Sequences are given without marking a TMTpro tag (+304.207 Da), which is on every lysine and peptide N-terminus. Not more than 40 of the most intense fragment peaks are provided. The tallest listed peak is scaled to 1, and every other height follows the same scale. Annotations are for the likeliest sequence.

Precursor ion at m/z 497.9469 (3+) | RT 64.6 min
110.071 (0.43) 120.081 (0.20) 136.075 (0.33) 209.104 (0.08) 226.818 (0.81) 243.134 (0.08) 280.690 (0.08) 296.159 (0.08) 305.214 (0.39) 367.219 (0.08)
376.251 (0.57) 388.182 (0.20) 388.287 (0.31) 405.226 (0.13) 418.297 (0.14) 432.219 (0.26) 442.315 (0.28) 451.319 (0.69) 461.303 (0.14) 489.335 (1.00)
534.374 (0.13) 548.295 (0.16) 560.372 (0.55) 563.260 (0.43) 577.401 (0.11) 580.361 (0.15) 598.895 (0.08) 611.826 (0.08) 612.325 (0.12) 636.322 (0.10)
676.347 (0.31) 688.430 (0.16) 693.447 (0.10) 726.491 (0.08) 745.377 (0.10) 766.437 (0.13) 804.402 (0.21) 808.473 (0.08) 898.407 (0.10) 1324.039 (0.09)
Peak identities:
432.219  y3 +QER
563.260  y4 +M
676.347  y5 +L
804.402  y6 +Q
376.251  b1 +A
489.335  b2 +L
560.372  b3 +A
688.430  b4 +Q
305.214  whole tag
Top hit: ALAQQLMQER (firm)
Share of listed intensity explained: 41%
Backbone bonds with an ion: 7 of 9
Residues the ladder does not order: Q8-R10

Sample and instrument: Digestion enzyme: trypsin. Mass spectrometer: Orbitrap Fusion Lumos.